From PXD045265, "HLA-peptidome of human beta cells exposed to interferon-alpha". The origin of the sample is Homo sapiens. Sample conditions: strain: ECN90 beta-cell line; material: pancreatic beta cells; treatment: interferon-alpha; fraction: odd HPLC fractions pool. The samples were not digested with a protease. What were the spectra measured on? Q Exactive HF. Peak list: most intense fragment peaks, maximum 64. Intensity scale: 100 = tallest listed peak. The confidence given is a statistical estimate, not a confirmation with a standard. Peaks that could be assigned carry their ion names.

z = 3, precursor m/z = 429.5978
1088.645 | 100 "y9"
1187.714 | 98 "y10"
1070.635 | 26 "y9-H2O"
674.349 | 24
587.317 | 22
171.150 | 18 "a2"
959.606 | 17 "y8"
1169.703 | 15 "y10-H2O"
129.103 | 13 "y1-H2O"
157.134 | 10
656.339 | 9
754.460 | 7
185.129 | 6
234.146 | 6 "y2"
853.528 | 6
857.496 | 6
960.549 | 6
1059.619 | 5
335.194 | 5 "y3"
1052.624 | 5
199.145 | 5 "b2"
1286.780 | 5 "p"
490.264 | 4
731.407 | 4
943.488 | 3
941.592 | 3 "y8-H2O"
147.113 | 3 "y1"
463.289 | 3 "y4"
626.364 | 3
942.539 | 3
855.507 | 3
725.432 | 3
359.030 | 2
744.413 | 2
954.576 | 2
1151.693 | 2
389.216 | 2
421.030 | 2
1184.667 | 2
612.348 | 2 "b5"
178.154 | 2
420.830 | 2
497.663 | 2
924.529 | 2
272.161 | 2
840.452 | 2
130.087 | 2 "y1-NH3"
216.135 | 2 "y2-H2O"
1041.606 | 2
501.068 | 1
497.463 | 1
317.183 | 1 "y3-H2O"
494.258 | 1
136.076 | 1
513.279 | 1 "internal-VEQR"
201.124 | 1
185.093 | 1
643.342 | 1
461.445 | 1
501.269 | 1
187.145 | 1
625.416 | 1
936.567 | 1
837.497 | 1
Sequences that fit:
- VVEQRVIKTSK [99%]
Modified residues: none
Calculated monoisotopic mass: 1285.7718 Da
Precursor error: -0.2 ppm
Explained intensity: 66%
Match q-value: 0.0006
Protein: DNA-binding protein RFX6 (RFX6, Q8HWS3)
Position in protein: 472-482
Observed mass: 1285.772 Da
Order taken from the database: Q4-R5, V6-I7
Further peaks fit a co-eluting peptide: ALSPTGNAK, 2+, precursor 429.74. Ions: b2 at 185.129, b3 at 272.161, y4 at 389.216, y5 at 490.264, y6 at 587.317, y7 at 674.349